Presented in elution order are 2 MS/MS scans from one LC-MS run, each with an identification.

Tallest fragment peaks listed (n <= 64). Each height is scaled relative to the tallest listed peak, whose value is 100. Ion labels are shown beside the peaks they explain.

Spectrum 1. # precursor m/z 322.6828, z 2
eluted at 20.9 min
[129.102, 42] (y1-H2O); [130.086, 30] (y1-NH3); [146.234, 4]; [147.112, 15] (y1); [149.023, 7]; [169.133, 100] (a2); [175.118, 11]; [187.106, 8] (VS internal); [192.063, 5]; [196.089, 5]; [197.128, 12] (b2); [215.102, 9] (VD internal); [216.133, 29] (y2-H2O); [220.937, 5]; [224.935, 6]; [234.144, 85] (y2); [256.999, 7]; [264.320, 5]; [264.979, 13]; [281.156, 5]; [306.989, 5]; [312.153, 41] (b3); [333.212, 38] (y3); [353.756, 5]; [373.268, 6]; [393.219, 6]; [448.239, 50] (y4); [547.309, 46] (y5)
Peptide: PVDVSK (confidence 0.99)

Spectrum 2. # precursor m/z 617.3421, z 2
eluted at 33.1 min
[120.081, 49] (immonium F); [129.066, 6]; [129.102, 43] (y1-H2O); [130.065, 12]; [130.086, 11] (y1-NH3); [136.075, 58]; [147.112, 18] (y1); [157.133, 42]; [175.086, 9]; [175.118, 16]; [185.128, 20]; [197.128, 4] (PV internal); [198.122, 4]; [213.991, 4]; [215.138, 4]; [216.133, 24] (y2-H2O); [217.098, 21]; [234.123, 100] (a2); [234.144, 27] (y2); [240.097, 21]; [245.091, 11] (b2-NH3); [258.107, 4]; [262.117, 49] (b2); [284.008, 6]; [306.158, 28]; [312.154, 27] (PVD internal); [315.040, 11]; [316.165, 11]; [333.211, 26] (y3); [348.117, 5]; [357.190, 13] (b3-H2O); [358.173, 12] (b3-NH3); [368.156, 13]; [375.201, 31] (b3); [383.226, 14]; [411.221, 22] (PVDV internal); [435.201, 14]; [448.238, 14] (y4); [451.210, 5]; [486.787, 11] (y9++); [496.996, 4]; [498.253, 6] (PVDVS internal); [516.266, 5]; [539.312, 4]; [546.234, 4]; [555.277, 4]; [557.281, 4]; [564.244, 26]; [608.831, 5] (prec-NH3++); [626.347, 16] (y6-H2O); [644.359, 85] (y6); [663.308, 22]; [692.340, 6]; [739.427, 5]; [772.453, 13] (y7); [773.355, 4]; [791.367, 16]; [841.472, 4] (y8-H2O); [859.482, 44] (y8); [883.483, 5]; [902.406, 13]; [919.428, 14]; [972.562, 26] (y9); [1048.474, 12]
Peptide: NFLSKPVDVSK (confidence 0.99)
Probably mixed in: ALEQQVEEMR, 2+, precursor 616.80. Ions: y1 175.118, b2 185.128, y2 306.158, y3 435.201, y4 564.244, y5 663.308, y6 791.367, y7 919.428, y8 1048.474

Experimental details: The analysed material came from Homo sapiens. The method of fragmentation was HCD.